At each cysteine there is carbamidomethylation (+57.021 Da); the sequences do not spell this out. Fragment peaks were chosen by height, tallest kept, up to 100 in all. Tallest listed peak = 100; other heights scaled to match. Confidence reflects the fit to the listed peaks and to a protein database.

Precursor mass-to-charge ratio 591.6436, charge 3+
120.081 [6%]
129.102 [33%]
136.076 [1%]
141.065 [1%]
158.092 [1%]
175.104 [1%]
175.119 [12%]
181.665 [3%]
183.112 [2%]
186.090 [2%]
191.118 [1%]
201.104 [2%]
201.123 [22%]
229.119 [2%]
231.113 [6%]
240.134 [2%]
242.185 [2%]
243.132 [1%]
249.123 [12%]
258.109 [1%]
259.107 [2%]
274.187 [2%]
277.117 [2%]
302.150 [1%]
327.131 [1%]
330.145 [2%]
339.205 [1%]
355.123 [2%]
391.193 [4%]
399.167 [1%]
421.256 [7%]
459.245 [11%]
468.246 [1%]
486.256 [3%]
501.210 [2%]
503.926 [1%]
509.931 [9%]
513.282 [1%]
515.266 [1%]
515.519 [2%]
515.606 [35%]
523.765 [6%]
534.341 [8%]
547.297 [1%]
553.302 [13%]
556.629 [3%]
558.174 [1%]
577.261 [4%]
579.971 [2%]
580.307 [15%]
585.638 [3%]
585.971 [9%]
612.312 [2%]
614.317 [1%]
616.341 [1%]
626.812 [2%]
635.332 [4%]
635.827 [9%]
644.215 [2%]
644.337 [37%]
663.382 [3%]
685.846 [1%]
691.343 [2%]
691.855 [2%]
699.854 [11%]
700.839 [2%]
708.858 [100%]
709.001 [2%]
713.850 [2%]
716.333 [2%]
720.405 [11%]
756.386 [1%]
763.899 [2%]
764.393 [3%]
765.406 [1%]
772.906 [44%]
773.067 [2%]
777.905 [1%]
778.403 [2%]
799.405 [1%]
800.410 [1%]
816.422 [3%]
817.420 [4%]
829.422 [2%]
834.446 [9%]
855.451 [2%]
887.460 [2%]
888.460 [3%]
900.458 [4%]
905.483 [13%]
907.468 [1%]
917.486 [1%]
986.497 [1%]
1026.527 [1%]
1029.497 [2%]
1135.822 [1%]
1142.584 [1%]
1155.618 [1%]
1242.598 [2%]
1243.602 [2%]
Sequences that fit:
  DLKEQLEALRGESER (0.99)
Modified residues: none
Chemical formula: C73H125N23O28
Monoisotopic mass: 1771.9064 Da
Matched intensity: 64%
Cleavages seen: 10 of 14
Taxon: Mycobacterium tuberculosis
Order not shown by the fragments: A8-R10, G11-E12, S13-E14
Assigned peaks: y1-NH3 158.092, y1 175.119, a2 201.123, b2 229.119, int. LK 242.185, int. LE 243.132, int. EQ 258.109, b3-H2O 339.205, y3 391.193, y8++ 459.245, b4-H2O 468.246, b4 486.256, y13+++ 515.606, y9++ 523.765, y14+++ 553.302, y5 577.261, y10++ 580.307, precursor-H2O+++ 585.638, precursor-NH3+++ 585.971, b5 614.317, y11-H2O++ 635.332, y11-NH3++ 635.827, y11++ 644.337, y12-H2O++ 699.854, y12++ 708.858, y6-NH3 716.333, y13-H2O++ 763.899, y13-NH3++ 764.393, y13++ 772.906, y7-NH3 829.422, y8-NH3 900.458, y8 917.486, y9-NH3 1029.497, y10-NH3 1142.584
Likely co-fragmented peptide: EFANGEIFVR (2+, m/z 591.30): y2 274.187, b2 277.117, y3 421.256, y4 534.341, y5 663.382, y6 720.405, y7 834.446, y8 905.483

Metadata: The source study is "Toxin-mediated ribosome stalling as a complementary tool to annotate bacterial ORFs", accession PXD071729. Sampled organism(s): Mycobacterium tuberculosis H37Rv. The protease here was trypsin. Mass spectrometer: Orbitrap Eclipse.